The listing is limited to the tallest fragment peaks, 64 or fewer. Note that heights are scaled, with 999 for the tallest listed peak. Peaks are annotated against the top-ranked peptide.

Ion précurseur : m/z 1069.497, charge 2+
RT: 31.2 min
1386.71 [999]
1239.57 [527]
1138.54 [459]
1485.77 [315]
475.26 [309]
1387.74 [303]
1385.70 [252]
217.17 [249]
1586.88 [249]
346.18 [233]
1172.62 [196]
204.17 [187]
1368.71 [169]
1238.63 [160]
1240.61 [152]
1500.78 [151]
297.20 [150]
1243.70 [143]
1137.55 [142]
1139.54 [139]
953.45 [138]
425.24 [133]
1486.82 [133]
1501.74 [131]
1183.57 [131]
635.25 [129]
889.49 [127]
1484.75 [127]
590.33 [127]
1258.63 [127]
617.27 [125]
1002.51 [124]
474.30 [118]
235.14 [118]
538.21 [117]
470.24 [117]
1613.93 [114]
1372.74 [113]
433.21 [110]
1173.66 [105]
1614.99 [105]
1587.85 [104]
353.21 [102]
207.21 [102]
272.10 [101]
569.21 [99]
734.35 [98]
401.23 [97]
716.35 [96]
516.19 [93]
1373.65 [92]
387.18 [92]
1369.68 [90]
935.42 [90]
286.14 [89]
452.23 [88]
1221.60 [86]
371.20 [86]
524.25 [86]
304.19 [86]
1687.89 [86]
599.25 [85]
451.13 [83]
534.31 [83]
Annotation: y2 +GK (204.17); y4 +RN[+0.9840] (475.26); y5 +D (590.33); y8 +CFI (953.45); y10 +GQ (1138.54); y11 +T (1239.57); y12 +F (1386.71); y13 +V (1485.77); y14 +T (1586.88); y15 +T (1687.89); b2 +FS (235.14); b4 +ES (451.13); y8-H2O (935.42); y11-H2O (1221.60); b2-H2O (217.17); b3-H2O (346.18); b4-H2O (433.21); b5-H2O (534.31); b6-H2O (635.25); b7-H2O (734.35); a2 (207.21); a5 (524.25); y10 isotope (1139.54); y11 isotope (1240.61); y12 isotope (1387.74); y13 isotope (1486.82); y14 isotope (1587.85)
Putative peptide: FSESTTVFTGQCFIDRN[+0.9840]GK
Reliability: 60%
Other contenders: FSESTTVFTGQCFIDR[+0.9840]NGK, probability 35%
The peaks do not settle the modification site.
Protein: Avidin (AVD, P02701); Protein positions: 96-114; Protein's organism: Gallus gallus

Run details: In terms of species, the sample is from Mus musculus. Sample conditions: material: pancreatic cancer cells; genotype: wild type (parental); extract: cell surface biotinylation enrichment. Digestion was done with trypsin. The mass spectrometer used was Orbitrap Fusion Lumos, with HCD as the fragmentation method. Fragment m/z values are accurate only to about 0.5.